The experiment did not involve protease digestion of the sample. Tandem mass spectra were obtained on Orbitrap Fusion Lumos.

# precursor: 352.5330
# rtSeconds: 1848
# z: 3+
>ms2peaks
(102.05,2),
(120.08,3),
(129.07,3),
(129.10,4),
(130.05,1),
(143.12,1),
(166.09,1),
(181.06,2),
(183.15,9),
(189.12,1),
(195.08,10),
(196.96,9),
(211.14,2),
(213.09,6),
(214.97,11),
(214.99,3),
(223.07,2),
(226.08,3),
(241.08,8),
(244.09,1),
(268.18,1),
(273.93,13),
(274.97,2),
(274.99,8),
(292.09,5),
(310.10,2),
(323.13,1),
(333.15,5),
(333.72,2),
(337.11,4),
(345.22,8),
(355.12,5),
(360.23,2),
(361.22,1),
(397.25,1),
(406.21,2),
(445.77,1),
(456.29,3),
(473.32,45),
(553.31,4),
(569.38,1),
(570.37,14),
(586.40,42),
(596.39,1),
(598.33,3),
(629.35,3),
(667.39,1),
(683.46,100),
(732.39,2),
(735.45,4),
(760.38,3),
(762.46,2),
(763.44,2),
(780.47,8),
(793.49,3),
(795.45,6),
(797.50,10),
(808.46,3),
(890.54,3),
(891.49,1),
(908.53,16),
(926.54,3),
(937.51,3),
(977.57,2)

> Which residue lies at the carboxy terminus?
L/I, leucine or isoleucine.

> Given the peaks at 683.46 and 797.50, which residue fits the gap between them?
The match is asparagine (N): gap 114.04, residue mass 114.04.

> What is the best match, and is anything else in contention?
EENPLKRGL (almost certain)

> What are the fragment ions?
102.05 (a1); 183.15 (internal PL-CO); 189.12 (y2); 211.14 (internal PL); 226.08 (internal EN-H2O); 241.08 (b2-H2O); 244.09 (internal EN); 333.72 (y6-NH3(2+)); 345.22 (y3); 355.12 (b3-H2O); 456.29 (y4-NH3); 473.32 (y4); 569.38 (y5-NH3); 586.40 (y5); 683.46 (y6); 780.47 (y7-NH3); 797.50 (y7); 908.53 (y8-H2O); 926.54 (y8)

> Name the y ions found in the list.
y2, y3, y4, y5, y6, y7 and y8.

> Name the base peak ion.
m/z 683.46 is due to y6, that is, the last 6 residues (PLKRGL), charge 1+.

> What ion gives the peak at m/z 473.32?
The ion y4 gives the peak at m/z 473.32; it corresponds to the last 4 residues (KRGL), charge 1+.

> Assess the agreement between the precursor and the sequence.
The theoretical m/z is 352.5330, which gives an error of +0.1 ppm.